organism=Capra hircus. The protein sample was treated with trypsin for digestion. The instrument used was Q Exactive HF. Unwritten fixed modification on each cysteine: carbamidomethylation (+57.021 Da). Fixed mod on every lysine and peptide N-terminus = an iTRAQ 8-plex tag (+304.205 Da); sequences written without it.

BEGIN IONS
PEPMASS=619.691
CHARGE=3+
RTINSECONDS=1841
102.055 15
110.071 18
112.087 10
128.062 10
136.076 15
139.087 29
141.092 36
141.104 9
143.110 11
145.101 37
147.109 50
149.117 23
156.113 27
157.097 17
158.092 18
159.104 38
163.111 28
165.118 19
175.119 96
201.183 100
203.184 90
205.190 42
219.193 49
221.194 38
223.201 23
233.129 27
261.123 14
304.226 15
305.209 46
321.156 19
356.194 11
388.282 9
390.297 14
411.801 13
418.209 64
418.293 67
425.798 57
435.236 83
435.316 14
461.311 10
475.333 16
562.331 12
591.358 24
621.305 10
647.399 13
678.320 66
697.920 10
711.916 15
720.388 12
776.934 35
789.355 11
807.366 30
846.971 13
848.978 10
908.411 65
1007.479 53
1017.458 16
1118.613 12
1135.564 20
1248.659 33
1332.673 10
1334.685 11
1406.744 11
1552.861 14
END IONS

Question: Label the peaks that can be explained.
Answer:
175.119 → y1 +R
435.236 → y3 +PY
621.305 → y5 +GE
678.320 → y6 +G
807.366 → y7 +E
908.411 → y8 +T
1007.479 → y9 +V
720.388 → y10 2+ +K
418.293 → b1 +L
425.798 → b2 2+ +K
475.333 → b3 2+ +V
647.399 → b7 2+
711.916 → b8 2+ +E
158.092 → y1-NH3
321.156 → y2-NH3
418.209 → y3-NH3
789.355 → y7-H2O
390.297 → a1
102.055 → imm(E)
112.087 → imm(R-NH3)
136.076 → imm(Y)

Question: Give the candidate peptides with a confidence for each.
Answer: LKVTEGGEPYR, 99%

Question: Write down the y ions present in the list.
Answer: y1, y3, y5, y6, y7, y8, y9 and y10.

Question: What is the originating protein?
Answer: Neutral alpha-glucosidase AB (GANAB, A0A452FP43), residues 290 to 300 (shared; other genes: 2).

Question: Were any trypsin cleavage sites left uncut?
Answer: Cleavage did not occur after K2; the total is 1.

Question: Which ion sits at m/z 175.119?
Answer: At m/z 175.119 the ion is y1, which denotes the last residue (R), charge 1+.